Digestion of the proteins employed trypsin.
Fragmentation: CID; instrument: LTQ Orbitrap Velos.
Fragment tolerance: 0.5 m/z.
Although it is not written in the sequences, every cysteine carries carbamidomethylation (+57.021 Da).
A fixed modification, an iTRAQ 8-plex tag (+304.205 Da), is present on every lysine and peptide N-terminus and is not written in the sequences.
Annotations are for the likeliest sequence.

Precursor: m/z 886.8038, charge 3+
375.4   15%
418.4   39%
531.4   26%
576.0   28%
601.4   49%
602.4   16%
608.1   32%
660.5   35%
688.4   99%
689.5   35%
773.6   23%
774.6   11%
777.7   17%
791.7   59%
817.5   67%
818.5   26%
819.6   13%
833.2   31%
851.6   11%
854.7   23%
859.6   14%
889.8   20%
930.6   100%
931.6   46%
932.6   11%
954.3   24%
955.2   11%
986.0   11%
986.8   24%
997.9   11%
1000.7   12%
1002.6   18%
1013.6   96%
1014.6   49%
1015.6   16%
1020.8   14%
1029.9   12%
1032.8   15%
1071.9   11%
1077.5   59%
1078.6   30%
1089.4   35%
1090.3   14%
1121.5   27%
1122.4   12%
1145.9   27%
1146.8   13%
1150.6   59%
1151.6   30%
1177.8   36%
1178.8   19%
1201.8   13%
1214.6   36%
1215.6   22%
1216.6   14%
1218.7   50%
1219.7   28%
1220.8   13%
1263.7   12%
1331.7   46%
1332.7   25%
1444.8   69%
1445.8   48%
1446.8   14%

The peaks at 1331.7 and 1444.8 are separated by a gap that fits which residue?
The separation is 113.1, consistent with leucine or isoleucine (L/I) at residue mass 113.1.

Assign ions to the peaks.
| m/z | ion |
|---|---|
| 375.4 | y(3) +SLR |
| 601.4 | y(5) +PE |
| 688.4 | y(6) +S |
| 817.5 | y(7) +E |
| 930.6 | y(8) +L |
| 1077.5 | y(9) +M(+15.99) |
| 1214.6 | y(10) +H |
| 608.1 | y(10)²⁺ |
| 1121.5 | y(19)²⁺ |
| 418.4 | b(1) +L |
| 531.4 | b(2) +L |
| 660.5 | b(3) +E |
| 773.6 | b(4) +I |
| 1002.6 | b(6) +DN |
| 1218.7 | b(8) +SE |
| 1331.7 | b(9) +L |
| 1444.8 | b(10) +L |
| 791.7 | b(11)²⁺ +H |
| 986.0 | b(14)²⁺ +M(+15.99)LE |
| 1029.9 | b(15)²⁺ +S |
| 1201.8 | b(8)-NH3 |
| 1020.8 | b(15)-H2O²⁺ |
| 602.4 | y(5)+i |
| 689.5 | y(6)+i |
| 774.6 | b(4)+i |
| 818.5 | y(7)+i |
| 931.6 | y(8)+i |
| 1078.6 | y(9)+i |
| 1215.6 | y(10)+i |
| 1219.7 | b(8)+i |
| 1332.7 | b(9)+i |
| 1445.8 | b(10)+i |

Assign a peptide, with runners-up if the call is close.
LLEIDNSELLHM(+15.99)LESPESLR - 99%

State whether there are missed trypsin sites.
It has none.

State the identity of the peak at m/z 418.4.
Identity of m/z 418.4: b(1) - the first residue (L), charge 1+.